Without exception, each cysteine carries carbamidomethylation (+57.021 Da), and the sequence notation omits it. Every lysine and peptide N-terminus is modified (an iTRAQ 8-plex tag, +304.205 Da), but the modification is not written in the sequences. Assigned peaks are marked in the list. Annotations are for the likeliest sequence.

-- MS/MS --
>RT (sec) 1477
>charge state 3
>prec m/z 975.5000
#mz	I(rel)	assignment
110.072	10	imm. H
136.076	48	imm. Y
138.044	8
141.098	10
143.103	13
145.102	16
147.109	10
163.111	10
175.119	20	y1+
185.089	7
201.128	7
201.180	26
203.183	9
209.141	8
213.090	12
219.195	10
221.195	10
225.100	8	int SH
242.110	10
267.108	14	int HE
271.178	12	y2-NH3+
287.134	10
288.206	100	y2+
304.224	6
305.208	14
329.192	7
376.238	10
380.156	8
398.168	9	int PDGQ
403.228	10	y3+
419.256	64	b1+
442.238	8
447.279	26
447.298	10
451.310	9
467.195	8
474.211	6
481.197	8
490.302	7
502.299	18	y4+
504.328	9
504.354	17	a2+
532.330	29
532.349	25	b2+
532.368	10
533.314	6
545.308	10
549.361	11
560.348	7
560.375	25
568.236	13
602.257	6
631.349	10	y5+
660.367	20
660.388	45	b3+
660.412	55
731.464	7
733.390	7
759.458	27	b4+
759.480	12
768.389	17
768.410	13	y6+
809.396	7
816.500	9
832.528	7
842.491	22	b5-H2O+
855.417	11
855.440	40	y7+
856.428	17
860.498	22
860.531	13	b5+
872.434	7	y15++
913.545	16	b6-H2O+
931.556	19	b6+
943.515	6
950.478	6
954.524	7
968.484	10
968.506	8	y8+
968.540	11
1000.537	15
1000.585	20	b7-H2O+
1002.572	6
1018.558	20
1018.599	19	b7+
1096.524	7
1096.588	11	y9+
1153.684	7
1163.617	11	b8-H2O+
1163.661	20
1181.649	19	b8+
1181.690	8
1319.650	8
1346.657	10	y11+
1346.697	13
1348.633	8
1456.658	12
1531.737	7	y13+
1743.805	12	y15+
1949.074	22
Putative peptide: NLQVTASYPDGQSYQLSHEVDLR (0.99)
PTMs: only the fixed ones
Formula: C120[13C]7H198N35[15N]O43
Mass error: +5.6 ppm
Matched intensity: 46%
Protein match: Mannose glucose binding lectin (Q5UIQ0)
Location: 98-120
Precursor neutral mass: 2923.478 Da
Residues the ladder does not order: P9-D10, G11-Q12, S13-Y14

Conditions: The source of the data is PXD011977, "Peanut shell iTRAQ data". This one is from Arachis hypogaea. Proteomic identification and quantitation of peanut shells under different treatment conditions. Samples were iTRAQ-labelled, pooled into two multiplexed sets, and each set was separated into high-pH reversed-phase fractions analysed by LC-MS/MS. Sample conditions: run type: fraction series; material: shell; extract: high-pH reversed-phase peptide fraction; itraq channels: mixed treatment conditions. Protein digestion was performed with trypsin. The measurements were made on TripleTOF 5600.